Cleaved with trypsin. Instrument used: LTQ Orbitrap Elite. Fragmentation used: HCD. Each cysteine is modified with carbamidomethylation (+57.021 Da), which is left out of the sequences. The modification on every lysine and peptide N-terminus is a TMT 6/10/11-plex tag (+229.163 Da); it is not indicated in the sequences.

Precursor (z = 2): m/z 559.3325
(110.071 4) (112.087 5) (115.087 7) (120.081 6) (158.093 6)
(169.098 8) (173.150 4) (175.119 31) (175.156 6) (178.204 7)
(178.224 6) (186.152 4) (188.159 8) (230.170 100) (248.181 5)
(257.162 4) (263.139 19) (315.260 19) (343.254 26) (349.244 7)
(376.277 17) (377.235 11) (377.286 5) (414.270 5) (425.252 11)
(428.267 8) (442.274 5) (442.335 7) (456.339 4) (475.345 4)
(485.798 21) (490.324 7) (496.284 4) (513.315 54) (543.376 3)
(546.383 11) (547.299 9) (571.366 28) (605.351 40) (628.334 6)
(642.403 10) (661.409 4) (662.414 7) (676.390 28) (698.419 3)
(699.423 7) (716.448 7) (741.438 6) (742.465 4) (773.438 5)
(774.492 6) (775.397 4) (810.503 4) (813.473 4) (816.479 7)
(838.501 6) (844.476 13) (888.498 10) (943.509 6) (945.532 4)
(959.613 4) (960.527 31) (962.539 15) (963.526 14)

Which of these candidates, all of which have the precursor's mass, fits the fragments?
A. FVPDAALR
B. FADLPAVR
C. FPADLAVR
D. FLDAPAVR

Pick D, FLDAPAVR. Matched b and y ion counts: 3 for A, 7 for B, 5 for C and 12 for D.

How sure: almost certain, 99%
Peak labels: immonium R-NH3 at 112.087, immonium F at 120.081, y1-NH3 at 158.093, y1 at 175.119, cleaved tag at 230.170, y5^2+ at 257.162, a1 at 349.244, b1 at 377.235, y4-NH3 at 425.252, y4 at 442.274, b2 at 490.324, y5-NH3 at 496.284, y5 at 513.315, b3 at 605.351, y6 at 628.334, b4 at 676.390, y7 at 741.438, b5 at 773.438, a6 at 816.479, b6 at 844.476